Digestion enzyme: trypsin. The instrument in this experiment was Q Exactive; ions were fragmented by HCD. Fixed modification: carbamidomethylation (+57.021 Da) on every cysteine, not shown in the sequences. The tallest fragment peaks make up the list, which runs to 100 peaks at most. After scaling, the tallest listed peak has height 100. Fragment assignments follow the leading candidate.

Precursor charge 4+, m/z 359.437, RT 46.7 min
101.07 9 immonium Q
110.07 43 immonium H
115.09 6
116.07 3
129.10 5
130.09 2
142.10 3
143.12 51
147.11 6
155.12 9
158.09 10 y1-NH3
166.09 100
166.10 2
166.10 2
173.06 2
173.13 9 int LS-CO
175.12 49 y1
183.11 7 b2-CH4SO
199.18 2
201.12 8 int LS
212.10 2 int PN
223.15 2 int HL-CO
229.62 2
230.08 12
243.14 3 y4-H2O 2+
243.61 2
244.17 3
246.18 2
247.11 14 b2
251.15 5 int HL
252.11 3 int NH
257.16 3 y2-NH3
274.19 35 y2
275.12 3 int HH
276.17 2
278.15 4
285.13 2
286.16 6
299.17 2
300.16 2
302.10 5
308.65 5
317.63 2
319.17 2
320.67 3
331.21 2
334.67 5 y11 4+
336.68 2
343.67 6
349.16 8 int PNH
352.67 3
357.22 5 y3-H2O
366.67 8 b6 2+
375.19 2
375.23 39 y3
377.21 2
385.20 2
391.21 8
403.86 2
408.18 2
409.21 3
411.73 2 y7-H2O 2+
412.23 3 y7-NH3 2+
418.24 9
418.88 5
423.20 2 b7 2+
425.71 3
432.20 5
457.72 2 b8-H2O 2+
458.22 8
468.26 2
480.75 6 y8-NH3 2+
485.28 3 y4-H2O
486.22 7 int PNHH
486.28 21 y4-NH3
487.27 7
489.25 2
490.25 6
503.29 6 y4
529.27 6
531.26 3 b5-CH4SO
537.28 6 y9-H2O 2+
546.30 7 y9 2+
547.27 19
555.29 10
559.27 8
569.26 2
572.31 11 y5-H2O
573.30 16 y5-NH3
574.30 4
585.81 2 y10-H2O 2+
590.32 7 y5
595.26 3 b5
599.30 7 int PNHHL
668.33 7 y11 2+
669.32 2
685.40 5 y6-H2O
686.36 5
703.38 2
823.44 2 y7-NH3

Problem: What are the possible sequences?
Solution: VM(+15.99)PNHHLSQTVR (99%)